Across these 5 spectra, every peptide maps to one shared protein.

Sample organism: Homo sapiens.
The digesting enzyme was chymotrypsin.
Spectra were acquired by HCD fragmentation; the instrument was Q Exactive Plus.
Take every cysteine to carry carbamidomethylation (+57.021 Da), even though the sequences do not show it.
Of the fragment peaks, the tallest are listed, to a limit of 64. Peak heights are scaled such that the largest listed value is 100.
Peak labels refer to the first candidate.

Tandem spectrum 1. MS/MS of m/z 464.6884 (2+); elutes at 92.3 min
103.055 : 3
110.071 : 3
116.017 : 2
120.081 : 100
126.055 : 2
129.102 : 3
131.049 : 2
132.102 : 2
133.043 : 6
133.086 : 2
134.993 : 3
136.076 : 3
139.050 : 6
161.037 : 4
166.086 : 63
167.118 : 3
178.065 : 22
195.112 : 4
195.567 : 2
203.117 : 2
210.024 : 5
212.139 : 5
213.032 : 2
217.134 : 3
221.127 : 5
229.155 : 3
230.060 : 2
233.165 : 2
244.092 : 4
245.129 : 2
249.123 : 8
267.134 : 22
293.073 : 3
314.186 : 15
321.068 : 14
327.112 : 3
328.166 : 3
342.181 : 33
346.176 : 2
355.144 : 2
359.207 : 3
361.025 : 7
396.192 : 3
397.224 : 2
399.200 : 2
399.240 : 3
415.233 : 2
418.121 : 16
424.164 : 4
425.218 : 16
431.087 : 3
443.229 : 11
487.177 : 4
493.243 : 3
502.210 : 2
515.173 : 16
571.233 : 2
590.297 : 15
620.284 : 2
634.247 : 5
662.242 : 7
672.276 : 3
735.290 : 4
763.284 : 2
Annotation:
120.081,imm(F)
166.086,y1+
342.181,PPF internal
267.134,y2+
418.121,b3+
515.173,b4+
590.297,y5-H2O+
321.068,b2+
443.229,PPFT internal
249.123,y2-H2O+
662.242,b5+
133.043,a1+
634.247,a5+
735.290,a6+
195.112,PP internal
487.177,a4+
493.243,y4-H2O+
396.192,y3-H2O+
167.118,PP-CO internal
328.166,PFT-H2O internal
293.073,a2+
217.134,PF-CO internal
245.129,PF internal
355.144,CPP internal
502.210,CPPF internal
346.176,PFT internal
763.284,b6+
Rank 1: CCPPFTF
Conf.: very high
Close rivals: none

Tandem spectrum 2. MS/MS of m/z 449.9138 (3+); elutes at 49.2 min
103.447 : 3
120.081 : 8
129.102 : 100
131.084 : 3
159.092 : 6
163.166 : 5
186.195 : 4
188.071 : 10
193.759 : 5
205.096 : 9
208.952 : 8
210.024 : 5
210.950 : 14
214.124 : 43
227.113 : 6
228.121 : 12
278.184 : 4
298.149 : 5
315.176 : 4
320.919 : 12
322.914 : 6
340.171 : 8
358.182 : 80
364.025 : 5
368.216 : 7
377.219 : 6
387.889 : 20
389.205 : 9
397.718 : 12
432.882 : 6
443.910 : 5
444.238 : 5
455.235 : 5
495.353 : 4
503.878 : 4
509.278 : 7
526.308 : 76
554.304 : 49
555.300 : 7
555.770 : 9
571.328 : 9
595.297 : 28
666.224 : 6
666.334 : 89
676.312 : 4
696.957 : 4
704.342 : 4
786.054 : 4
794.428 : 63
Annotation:
666.334,y5+
358.182,b4+
526.308,a6+
794.428,y6+
554.304,b6+
595.297,y4+
228.121,b5++
397.718,y6++
389.205,y6-NH3++
205.096,y1+
340.171,b4-H2O+
120.081,imm(F)
368.216,b8-H2O++
159.092,imm(W)
377.219,b8++
455.235,b5+
443.910,prec-H2O+++
298.149,y4++
444.238,prec-NH3+++
315.176,ASR internal
Rank 1: RGGSPVKASRFW
Conf.: very high
Close rivals: none

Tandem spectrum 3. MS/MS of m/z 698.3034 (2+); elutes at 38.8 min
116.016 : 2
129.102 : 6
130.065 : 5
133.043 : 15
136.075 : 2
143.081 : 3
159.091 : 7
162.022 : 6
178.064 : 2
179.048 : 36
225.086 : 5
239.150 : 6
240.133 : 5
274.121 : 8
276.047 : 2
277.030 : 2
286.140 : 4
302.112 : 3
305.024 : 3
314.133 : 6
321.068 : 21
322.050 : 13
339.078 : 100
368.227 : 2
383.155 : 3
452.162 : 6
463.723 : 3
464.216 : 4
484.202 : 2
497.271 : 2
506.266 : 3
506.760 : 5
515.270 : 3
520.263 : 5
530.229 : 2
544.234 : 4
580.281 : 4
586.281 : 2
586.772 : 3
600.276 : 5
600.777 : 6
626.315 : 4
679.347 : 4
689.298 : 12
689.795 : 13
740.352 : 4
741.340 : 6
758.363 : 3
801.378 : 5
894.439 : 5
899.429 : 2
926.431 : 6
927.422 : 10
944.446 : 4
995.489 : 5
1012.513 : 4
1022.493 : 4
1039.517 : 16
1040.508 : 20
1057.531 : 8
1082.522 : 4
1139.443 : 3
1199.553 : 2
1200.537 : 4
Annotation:
339.078,y2+
179.048,y1+
321.068,y2-H2O+
1040.508,b8-NH3+
1039.517,b8-H2O+
133.043,imm(C(cam))
689.795,prec-NH3++
689.298,prec-H2O++
927.422,b7-NH3+
1057.531,b8+
274.121,IC internal
159.091,imm(W)
741.340,b6-NH3+
452.162,y3+
926.431,b7-H2O+
239.150,b2-H2O+
600.777,b9-H2O++ isotope
240.133,b2-NH3+
520.263,b8-H2O++
600.276,b9-H2O++
1200.537,b9-NH3+
740.352,b6-H2O+
464.216,b7-NH3++
944.446,b7+
626.315,b5-NH3+
1139.443,y8+
463.723,b7-H2O++
302.112,DW internal
758.363,b6+
368.227,b3-NH3+
1199.553,b9-H2O+
497.271,b4-NH3+
Rank 1: QKKEEDWICC
Conf.: very high
Close rivals: none

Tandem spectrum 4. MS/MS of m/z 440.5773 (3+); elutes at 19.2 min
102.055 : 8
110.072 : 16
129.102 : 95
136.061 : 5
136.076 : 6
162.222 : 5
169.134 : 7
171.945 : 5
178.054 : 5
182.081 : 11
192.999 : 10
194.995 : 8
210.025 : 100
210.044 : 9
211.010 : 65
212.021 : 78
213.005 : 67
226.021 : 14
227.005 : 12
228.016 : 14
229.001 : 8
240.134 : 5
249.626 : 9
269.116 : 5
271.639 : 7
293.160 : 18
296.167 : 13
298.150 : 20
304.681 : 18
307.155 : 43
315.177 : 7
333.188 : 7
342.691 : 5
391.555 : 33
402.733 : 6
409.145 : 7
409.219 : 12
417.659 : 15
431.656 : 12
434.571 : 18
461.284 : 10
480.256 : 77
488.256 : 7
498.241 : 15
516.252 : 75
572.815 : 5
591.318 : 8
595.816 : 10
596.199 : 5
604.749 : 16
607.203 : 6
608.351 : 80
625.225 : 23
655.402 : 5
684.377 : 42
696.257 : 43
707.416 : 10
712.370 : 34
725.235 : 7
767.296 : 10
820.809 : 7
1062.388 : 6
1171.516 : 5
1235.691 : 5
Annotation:
608.351,y5+
480.256,y4+
516.252,b6+
307.155,b7++
684.377,a8+
712.370,b8+
298.150,b3-NH3+
434.571,prec-H2O+++
304.681,y5++
498.241,b6-H2O+
296.167,y5-NH3++
409.219,y3+
707.416,y6+
249.626,b6-H2O++
488.256,a6+
315.177,b3+
572.815,y11-NH3++
Rank 1: ASRGGSPVKASRF
Conf.: very high
Close rivals: none

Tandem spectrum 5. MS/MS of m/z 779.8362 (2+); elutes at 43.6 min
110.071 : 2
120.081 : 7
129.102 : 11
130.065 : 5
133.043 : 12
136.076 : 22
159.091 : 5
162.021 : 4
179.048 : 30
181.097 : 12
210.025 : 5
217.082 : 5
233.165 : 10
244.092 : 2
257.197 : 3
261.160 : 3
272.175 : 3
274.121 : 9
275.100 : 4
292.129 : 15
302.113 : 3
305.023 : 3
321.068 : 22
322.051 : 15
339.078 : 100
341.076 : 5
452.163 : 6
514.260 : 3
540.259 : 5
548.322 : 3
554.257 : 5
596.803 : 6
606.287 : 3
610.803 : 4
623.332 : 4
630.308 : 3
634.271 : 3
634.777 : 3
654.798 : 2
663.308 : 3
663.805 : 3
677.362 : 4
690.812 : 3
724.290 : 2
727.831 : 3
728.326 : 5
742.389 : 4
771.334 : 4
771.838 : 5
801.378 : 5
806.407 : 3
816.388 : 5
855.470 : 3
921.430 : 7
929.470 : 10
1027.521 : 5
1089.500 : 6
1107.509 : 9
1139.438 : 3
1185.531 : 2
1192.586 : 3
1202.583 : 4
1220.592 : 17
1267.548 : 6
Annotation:
339.078,y2+
179.048,y1+
136.076,imm(Y)
321.068,y2-H2O+
1220.592,b9+
292.129,b2+
133.043,imm(C(cam))
1107.509,b8+
274.121,b2-H2O+
921.430,b7+
452.163,y3+
1089.500,b8-H2O+
1267.548,y9+
159.091,imm(W)
771.838,prec-NH3++ isotope
554.257,b8++
610.803,b9++
1202.583,b9-H2O+
275.100,b2-NH3+
771.334,prec-NH3++
677.362,b5+
806.407,b6+
257.197,KK internal
690.812,b10++
634.777,y9++ isotope
302.113,DW internal
1139.438,y8+
634.271,y9++
548.322,b4+
Rank 1: YQKKEEDWICC
Conf.: very high
Close rivals: none

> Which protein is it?
Myelin-associated oligodendrocyte basic protein (MOBP, Q13875).

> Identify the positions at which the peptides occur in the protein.
CCPPFTF (26-32), YQKKEEDWICC (53-63), QKKEEDWICC (54-63), ASRGGSPVKASRF (170-182), RGGSPVKASRFW (172-183).

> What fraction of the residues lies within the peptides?
They cover 32 of 183 residues (17%).